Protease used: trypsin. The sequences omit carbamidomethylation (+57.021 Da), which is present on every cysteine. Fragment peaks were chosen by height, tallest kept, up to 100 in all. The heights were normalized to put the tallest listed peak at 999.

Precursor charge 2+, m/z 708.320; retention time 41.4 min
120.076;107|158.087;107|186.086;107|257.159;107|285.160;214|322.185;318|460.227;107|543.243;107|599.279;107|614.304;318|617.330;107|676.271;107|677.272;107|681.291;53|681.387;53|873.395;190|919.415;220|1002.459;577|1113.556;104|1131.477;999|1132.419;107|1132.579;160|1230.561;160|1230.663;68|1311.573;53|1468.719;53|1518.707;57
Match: NAVEECVYEFR
Chance of being right: 99%
Share of listed intensity explained: 67%
Measured neutral mass: 1414.625 Da
Fragment ions: a2 = 158.087, b2 = 186.086, a3 = 257.159, b3 = 285.160, y2 = 322.185, b5 = 543.243, y4 = 614.304, y6 = 873.395, y7 = 1002.459, y8 = 1131.477, y9 = 1230.561